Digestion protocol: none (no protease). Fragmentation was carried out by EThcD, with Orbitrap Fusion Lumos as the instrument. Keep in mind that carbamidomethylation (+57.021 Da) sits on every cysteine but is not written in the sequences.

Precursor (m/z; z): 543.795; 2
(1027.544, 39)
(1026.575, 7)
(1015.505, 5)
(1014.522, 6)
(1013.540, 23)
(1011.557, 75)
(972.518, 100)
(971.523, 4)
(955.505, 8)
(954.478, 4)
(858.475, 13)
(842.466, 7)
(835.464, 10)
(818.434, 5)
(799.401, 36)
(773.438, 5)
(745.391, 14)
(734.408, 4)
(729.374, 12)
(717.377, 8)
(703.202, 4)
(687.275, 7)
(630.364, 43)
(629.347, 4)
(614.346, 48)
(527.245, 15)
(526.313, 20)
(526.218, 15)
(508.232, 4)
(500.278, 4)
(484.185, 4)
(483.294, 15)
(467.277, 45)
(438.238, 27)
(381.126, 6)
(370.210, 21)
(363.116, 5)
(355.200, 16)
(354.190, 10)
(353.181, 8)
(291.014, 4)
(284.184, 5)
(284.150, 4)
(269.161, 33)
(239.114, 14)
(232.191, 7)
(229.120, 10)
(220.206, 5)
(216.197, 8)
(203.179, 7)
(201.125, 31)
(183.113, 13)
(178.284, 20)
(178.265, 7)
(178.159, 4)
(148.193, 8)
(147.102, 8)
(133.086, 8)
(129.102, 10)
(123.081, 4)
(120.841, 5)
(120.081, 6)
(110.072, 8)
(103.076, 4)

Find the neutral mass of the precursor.
A neutral mass of 1085.575 Da follows from (m/z − 1.00728) × 2.

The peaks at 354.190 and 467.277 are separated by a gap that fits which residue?
With a residue mass of 113.084, leucine or isoleucine (L/I) matches the gap of 113.087.

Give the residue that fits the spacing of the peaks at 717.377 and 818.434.
For a gap of 101.057, the match is threonine (T), with residue mass 101.048.

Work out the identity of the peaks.
269.16,y2 +HL
370.21,y3 +T
483.29,y4 +I
630.36,y5 +F
745.39,y6 +D
858.48,y7 +L
354.19,z3 +THL
467.28,z4 +I
614.35,z5 +F
729.37,z6 +D
842.47,z7 +L
229.12,b2 +EV
717.38,b6
818.43,b7 +T
734.41,c6
835.46,c7 +T
972.52,c8 +H
355.20,z3+H
201.13,a2
239.11,int TH
110.07,Imm-H
120.08,Imm-F

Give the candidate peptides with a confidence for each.
EVLDFITHL
Probability: 99%
Other possibilities: none in contention